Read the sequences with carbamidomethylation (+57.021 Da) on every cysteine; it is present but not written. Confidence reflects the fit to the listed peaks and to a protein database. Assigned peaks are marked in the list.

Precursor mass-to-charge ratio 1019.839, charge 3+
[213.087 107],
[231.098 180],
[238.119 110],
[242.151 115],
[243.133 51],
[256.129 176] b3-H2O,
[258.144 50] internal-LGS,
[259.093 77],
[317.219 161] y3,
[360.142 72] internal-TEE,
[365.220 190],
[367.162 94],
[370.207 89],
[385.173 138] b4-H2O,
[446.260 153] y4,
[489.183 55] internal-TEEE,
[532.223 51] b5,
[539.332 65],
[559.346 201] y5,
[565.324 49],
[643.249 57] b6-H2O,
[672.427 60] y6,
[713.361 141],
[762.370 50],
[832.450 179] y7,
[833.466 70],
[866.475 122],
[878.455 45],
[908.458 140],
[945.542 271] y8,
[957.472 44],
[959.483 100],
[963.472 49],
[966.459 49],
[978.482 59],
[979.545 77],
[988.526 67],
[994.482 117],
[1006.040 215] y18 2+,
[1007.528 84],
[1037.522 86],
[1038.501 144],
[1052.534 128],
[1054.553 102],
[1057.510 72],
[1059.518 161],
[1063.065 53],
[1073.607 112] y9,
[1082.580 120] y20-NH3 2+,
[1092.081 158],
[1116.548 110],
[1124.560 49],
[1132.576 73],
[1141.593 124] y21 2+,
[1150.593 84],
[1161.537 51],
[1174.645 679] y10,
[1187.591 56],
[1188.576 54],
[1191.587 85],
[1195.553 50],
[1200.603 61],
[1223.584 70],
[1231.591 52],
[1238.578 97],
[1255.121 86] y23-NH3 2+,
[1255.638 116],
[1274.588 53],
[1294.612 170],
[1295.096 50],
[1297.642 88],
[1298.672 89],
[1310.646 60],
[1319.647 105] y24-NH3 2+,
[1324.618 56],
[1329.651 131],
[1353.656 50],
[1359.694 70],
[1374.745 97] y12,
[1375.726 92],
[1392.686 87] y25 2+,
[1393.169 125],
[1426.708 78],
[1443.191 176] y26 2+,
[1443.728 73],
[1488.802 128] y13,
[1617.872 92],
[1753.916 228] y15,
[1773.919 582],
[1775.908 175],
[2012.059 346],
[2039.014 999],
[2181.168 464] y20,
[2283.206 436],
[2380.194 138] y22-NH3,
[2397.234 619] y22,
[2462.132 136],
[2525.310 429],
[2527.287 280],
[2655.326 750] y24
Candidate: ATTEEEDTGLGSLHQNSITQLCILEGLK
Chance of being right: 0.99
Elemental formula: C128H213N35O49S | Monoisotopic mass: 3056.4972 Da | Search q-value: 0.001 | Protein match: Actin-related protein 2/3 complex subunit (zgc:86896, A9JRP8) | Residues: 308-335 | Residues the ladder does not order: A1-T2, G9-L10, G11-L13, H14-Q15, S17-I18, G26-K28

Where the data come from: Sample from Danio rerio. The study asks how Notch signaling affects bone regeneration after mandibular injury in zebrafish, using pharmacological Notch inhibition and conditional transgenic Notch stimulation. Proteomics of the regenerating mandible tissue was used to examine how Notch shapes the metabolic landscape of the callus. Experimental condition: material: regenerating mandible tissue. Enzyme: trypsin. MS instrument: Q Exactive HF. These are deconvoluted peaks, so an ion of higher charge, the precursor included, can appear at its 1+ m/z.